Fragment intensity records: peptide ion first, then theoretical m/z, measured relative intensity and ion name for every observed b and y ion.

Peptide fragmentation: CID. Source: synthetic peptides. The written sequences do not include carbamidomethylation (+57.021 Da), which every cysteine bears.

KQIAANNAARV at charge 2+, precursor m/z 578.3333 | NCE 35
257.161 9 b2
274.187 8 y2
313.685 3 b6(2+)
345.224 9 y3
358.196 1 y7(2+)
370.245 14 b3
370.706 6 b7(2+)
393.714 8 y8(2+)
406.225 6 b8(2+)
416.262 12 y4
441.282 9 b4
512.319 12 b5
514.286 21 y10(2+)
519.794 65 b10(2+)
530.305 65 y5
626.362 5 b6
644.347 26 y6
715.385 34 y7
740.405 1 b7
786.422 71 y8
811.442 5 b8
882.479 4 b9
899.506 100 y9
1027.564 68 y10
1038.580 2 b10

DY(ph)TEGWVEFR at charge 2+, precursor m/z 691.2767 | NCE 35
322.187 25 y2
359.064 21 b2
397.203 1 y6(2+)
451.230 59 y3
460.112 13 b3
512.248 3 y8(2+)
550.298 100 y4
589.154 16 b4
633.763 5 y9(2+)
646.176 14 b5
736.378 20 y5
793.399 48 y6
832.255 45 b6
922.442 23 y7
931.323 31 b7
1023.489 34 y8
1060.366 17 b8
1207.434 11 b9

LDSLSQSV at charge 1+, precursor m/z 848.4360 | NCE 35
316.150 11 b3
333.177 12 y3
420.209 25 y4
429.234 9 b4
516.266 19 b5
533.293 15 y5
620.325 23 y6
644.325 91 b6
731.357 100 b7
735.352 2 y7

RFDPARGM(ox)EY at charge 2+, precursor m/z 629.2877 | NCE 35
304.177 2 b2
372.201 2 b6(2+)
400.712 3 b7(2+)
419.204 100 b3
420.189 15 y7(2+)
516.257 4 b4
538.751 6 b9(2+)
839.372 71 y7

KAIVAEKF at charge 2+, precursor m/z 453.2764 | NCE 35
166.086 53 y1
200.139 6 b2
294.181 8 y2
313.223 8 b3
353.710 6 y6(2+)
370.737 26 b7(2+)
389.229 4 y7(2+)
412.292 13 b4
423.224 13 y3
483.329 17 b5
494.261 11 y4
593.329 17 y5
612.372 38 b6
706.413 19 y6
740.466 100 b7
777.451 26 y7

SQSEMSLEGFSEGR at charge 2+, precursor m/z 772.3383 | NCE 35
232.140 7 y2
303.130 3 b3
361.183 7 y3
391.177 1 y7(2+)
432.173 6 b4
448.215 57 y4
563.213 12 b5
595.283 18 y5
650.245 9 b6
652.305 100 y6
664.793 11 y12(2+)
728.822 12 y13(2+)
763.329 92 b7
781.348 64 y7
892.372 30 b8
894.432 29 y8
949.393 7 b9
981.464 67 y9
1096.462 29 b10
1112.504 33 y10
1183.494 7 b11
1241.547 11 y11
1312.536 7 b12
1328.579 46 y12
1369.558 6 b13

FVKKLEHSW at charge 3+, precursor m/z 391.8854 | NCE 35
188.123 34 b3(2+)
205.097 28 y1
247.144 13 b2
252.171 3 b4(2+)
279.619 3 y4(2+)
292.129 43 y2
308.713 3 b5(2+)
336.161 13 y5(2+)
373.234 3 b6(2+)
375.239 11 b3
400.208 3 y6(2+)
429.188 3 y3
441.763 100 b7(2+)
464.256 74 y7(2+)
485.279 79 b8(2+)
503.334 5 b4
513.790 31 y8(2+)
558.231 5 y4
671.315 3 y5
799.410 2 y6

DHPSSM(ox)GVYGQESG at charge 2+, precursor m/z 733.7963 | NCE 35
253.093 6 b2
292.114 6 y3
414.171 1 b8(2+)
420.173 3 y4
437.178 3 b4
477.194 16 y5
495.703 1 b9(2+)
524.210 3 b5
588.243 10 b11(2+)
640.257 65 y6
652.764 65 b12(2+)
671.245 11 b6
676.283 1 y13(2+)
696.280 46 b13(2+)
796.347 5 y8
827.335 100 b8
943.383 4 y9
990.399 54 b9
1030.415 3 y10
1047.420 8 b10
1175.479 29 b11
1214.499 7 y12
1304.521 5 b12

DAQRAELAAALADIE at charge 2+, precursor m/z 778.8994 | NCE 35
261.145 4 y2
376.171 7 y3
392.701 2 b7(2+)
447.209 15 y4
463.738 4 b9(2+)
499.257 15 b10(2+)
542.268 4 b5
555.799 24 b11(2+)
560.293 22 y5
591.317 29 b12(2+)
631.330 27 y6
648.831 93 b13(2+)
671.311 15 b6
685.867 4 y13(2+)
702.367 15 y7
705.373 100 b14(2+)
721.386 5 y14(2+)
784.395 7 b7
855.432 35 b8
886.488 7 y9
926.469 53 b9
997.506 42 b10
1015.531 4 y10
1110.590 47 b11
1181.627 25 b12
1296.654 16 b13

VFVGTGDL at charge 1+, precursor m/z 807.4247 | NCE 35
247.144 5 b2
304.150 4 y3
346.213 4 b3
403.234 4 b4
405.198 13 y4
462.219 46 y5
504.282 13 b5
561.303 100 b6
676.330 52 b7
708.356 5 y7

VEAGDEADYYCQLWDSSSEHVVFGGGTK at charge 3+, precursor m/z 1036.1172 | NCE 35
362.203 1 y4
419.225 4 y5
472.204 5 b5
559.285 4 y11(2+)
566.293 8 y6
601.246 5 b6
602.801 3 y12(2+)
646.318 7 y13(2+)
665.362 7 y7
672.284 5 b7
703.831 14 y14(2+)
764.430 4 y8
787.310 9 b8
796.871 24 y15(2+)
853.413 9 y16(2+)
901.489 7 y9
917.442 15 y17(2+)
950.374 11 b9
997.457 57 y18(2+)
1078.989 78 y19(2+)
1113.437 7 b10
1117.564 3 y11
1160.521 74 y20(2+)
1204.596 3 y12
1218.034 100 y21(2+)
1221.495 3 b21(2+)
1253.553 85 y22(2+)
1271.029 1 b22(2+)
1273.468 4 b11
1291.628 11 y13
1318.074 51 y23(2+)
1344.563 3 b23(2+)
1373.074 3 b24(2+)
1375.587 24 y24(2+)
1401.526 1 b12
1404.098 55 y25(2+)
1406.655 7 y14
1439.617 100 y26(2+)
1514.610 5 b13
1592.734 5 y15

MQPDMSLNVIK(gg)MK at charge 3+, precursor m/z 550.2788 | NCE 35
260.106 21 b2
260.649 3 y3(2+)
278.153 3 y2
317.191 2 y4(2+)
357.159 1 b3
366.725 3 y5(2+)
423.747 6 y6(2+)
472.186 2 b4
480.289 3 y7(2+)
520.291 15 y3
523.805 3 y8(2+)
589.325 2 y9(2+)
603.227 3 b5
633.375 32 y4
646.839 1 y10(2+)
686.342 12 b11(2+)
690.259 6 b6
695.365 100 y11(2+)
732.444 6 y5
751.862 10 b12(2+)
759.394 4 y12(2+)
803.343 4 b7
846.487 6 y6
917.386 10 b8
1016.454 3 b9

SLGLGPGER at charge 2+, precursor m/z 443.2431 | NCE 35
175.119 3 y1
201.123 29 b2
229.622 3 y4(2+)
258.145 18 b3
314.674 2 y6(2+)
343.185 38 y7(2+)
361.183 1 y3
371.229 38 b4
399.727 19 y8(2+)
428.250 18 b5
458.236 24 y4
515.257 88 y5
525.303 1 b6
628.341 9 y6
685.363 100 y7
711.367 2 b8

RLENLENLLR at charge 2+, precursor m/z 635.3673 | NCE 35
270.192 4 b2
288.203 3 y2
378.206 2 b6(2+)
399.235 14 b3
401.287 3 y3
435.227 2 b7(2+)
491.769 6 b8(2+)
513.278 22 b4
515.330 30 y4
626.362 100 b5
644.373 4 y5
755.405 29 b6
757.457 7 y6
869.448 20 b7
871.500 22 y7
982.532 20 b8
1000.542 10 y8
1095.616 24 b9
1113.626 15 y9